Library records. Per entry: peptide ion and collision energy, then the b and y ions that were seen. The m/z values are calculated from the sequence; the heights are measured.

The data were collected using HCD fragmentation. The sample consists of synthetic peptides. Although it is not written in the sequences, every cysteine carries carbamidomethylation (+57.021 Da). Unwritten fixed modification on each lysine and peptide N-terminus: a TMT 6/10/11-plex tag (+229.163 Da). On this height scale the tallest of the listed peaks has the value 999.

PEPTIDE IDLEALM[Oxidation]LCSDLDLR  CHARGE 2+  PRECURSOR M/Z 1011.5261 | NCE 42
175.119	230	y1
288.203	999	y2
343.254	120	b1
403.230	20	y3
458.281	440	b2
516.314	130	y4
571.365	100	b3
631.341	20	y5
700.408	240	b4
718.373	20	y6
771.445	210	b5
878.404	20	y7
884.529	100	b6
991.488	20	y8
1031.564	10	b7

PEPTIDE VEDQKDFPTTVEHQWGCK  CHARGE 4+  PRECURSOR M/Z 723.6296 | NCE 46
329.239	200	b1
376.276	370	y1
458.281	140	b2
529.816	80	b5++
536.306	190	y2
573.308	390	b3
587.329	999	b6++
593.328	529	y3
660.864	310	b7++
701.367	60	b4
709.390	30	b8++
759.914	80	b9++
779.407	300	y4
810.438	50	b10++
859.972	10	b11++
907.466	40	y5
1173.652	50	b6
1320.720	20	b7

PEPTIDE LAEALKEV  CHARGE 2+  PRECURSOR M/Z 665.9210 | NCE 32
343.254	699	b1
414.291	330	b2
542.860	500	b6++
543.334	589	b3
604.387	270	y3
607.381	999	b7++
614.371	290	b4
717.471	200	y4
727.455	270	b5
788.508	380	y5
917.551	250	y6
988.588	589	y7

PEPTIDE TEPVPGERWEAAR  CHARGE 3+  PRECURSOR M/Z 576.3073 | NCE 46
175.119	609	y1
246.156	40	y2
317.193	180	y3
331.218	220	b1
394.712	40	y6++
446.236	80	y4
460.260	999	b2
536.270	100	y9++
548.303	20	b8++
557.313	180	b3
585.804	20	y10++
632.315	150	y5
634.331	100	y11++
656.382	140	b4
705.864	30	b10++
776.901	10	b12++
788.416	10	y6
917.459	20	y7
1071.533	20	y9

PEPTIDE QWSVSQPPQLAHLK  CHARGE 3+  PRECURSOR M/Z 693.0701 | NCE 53
313.713	50	y3++
358.229	999	b1
376.276	569	y1
489.360	390	y2
544.308	360	b2
626.419	80	y3
631.340	559	b3
697.456	40	y4
730.409	120	b4
817.441	70	b5
945.499	20	b6

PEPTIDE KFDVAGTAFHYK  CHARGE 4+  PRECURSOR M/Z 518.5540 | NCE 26
294.218	30	b1++
338.703	460	y3++
367.752	20	b2++
376.276	310	y1
412.237	80	y4++
425.265	230	b3++
447.755	20	y5++
474.800	30	b4++
510.318	30	b5++
511.626	589	b10+++
538.829	50	b6++
539.339	889	y2
562.309	20	y8++
565.980	120	b11+++
589.353	170	b7++
611.843	140	y9++
624.871	679	b8++
669.356	20	y10++
676.398	150	y3
698.405	999	b9++
742.890	20	y11++
766.935	30	b10++
823.466	20	y4
1248.735	10	b8

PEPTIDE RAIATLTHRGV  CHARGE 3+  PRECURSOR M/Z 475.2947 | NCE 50
118.086	40	y1
193.639	999	b1++
229.158	250	b2++
234.638	110	y4++
285.161	50	y5++
285.700	120	b3++
321.218	140	b4++
331.209	280	y3
371.742	330	b5++
386.271	370	b1
428.284	130	b6++
457.308	250	b2
468.268	320	y4
478.808	40	b7++
569.315	350	y5
570.393	80	b3
641.430	110	b4
682.399	150	y6
742.477	120	b5
783.447	60	y7
854.484	60	y8
855.561	40	b6

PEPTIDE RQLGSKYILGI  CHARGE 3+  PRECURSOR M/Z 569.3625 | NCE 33
132.102	225	y1
189.123	525	y2
193.639	50	b1++
257.669	100	b2++
302.207	250	y3
314.211	75	b3++
342.721	75	b4++
564.866	175	b6++
646.398	550	b7++
702.940	999	b8++
759.482	575	b9++
787.993	350	b10++